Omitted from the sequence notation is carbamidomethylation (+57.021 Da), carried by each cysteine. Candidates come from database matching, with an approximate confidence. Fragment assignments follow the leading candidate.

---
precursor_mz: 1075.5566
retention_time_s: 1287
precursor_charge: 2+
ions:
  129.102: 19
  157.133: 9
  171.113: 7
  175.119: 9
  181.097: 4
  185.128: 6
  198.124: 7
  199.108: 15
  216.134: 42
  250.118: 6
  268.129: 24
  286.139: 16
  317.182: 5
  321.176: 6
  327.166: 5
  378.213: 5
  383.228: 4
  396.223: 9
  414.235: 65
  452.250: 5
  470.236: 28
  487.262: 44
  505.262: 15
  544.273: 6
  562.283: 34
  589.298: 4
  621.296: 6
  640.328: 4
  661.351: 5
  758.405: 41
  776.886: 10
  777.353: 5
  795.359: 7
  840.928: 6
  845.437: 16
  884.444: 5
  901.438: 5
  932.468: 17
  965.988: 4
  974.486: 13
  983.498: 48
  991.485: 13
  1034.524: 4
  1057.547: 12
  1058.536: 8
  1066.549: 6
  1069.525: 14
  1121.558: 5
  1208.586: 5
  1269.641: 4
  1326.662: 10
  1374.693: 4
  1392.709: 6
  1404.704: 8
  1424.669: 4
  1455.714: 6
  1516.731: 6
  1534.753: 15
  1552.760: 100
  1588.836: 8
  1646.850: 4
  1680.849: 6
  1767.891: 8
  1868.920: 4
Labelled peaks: y1-18 129.10, a2 157.13, int PT-28 171.11, int PT-18 181.10, b2 185.13, int PT 199.11, y2-18 216.13, int PTS-18 268.13, int PTS 286.14, int TSK 317.18, y3 321.18, b4 383.23, int PTSK 414.24, b5-18 452.25, y5 505.26, y6-18 544.27, y6 562.28, int PEGSLH 621.30, int PTSKPE 640.33, y7 661.35, y8 758.41, y16(2+) 776.89, y17(2+) 840.93, y9 845.44, y18(2+) 884.44, y10 932.47, y20-18(2+) 974.49, y20(2+) 983.50, precursor-18(2+) 1066.55, y11 1069.53, y13 1269.64, y14 1326.66, b14-18 1374.69, b14 1392.71, y15 1455.71, y16-18 1534.75, y16 1552.76, b16 1588.84, y17 1680.85, y18 1767.89, y19 1868.92
Putative IDs:
  ALPTSKPEGSLHSSPVGPSSSK | almost certain, 99%
Modifications: none; Mass error: -1.3 ppm; Matched intensity: 76%; From protein: Zinc finger CCCH domain-containing protein 4 (ZC3H4, Q9UPT8); Residues: 895-916; Taxon: Homo sapiens; Observed mass: 2149.099 Da; Residues whose order the peaks leave open: A1-L2, S10-L11, P18-S19, S20-K22

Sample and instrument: The sample under study is from Homo sapiens. Protease: trypsin. The spectra were recorded with HCD fragmentation.